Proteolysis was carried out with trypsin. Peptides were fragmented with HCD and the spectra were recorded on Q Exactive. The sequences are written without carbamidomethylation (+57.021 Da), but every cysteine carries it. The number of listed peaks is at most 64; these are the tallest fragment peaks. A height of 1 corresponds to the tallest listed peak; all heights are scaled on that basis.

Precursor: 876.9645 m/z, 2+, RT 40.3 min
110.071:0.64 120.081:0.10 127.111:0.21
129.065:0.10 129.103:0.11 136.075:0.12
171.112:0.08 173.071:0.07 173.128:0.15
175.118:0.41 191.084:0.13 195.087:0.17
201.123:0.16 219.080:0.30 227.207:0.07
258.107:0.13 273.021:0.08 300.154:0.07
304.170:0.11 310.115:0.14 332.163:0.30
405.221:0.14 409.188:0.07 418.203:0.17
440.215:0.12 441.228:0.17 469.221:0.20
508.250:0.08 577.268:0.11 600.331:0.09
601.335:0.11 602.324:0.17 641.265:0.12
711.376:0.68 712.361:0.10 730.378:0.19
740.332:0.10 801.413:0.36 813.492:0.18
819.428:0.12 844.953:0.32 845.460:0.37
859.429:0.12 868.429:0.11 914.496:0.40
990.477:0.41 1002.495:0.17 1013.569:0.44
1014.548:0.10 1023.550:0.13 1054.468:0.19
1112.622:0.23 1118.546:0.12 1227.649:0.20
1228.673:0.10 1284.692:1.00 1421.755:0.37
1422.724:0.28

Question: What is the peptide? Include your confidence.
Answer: M[Oxidation]AIHGDVVLAQALGADR
Confidence: probable, 90%

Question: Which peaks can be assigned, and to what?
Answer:
  175.118 y1
  418.203 y4
  602.324 y6
  730.378 y7
  801.413 y8
  914.496 y9
  1013.569 y10
  1112.622 y11
  1227.649 y12
  1284.692 y13
  1421.755 y14
  711.376 y14^2+
  219.080 b2
  332.163 b3
  469.221 b4
  641.265 b6
  740.332 b7
  712.361 y7-H2O
  405.221 b4-CH4SO
  577.268 b6-CH4SO
  191.084 a2
  304.170 a3
  441.228 a4
  844.953 p-CH4SO^2+
  868.429 p-NH3^2+
  129.065 int(GA)
  171.112 int(LG)
  195.087 int(HG)
  310.115 int(HGD)
  110.071 Imm-H
  845.460 p-CH4SO^2+ isotope

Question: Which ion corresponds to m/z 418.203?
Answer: The signal at m/z 418.203 corresponds to y4, namely the last 4 residues (GADR), charge 1+.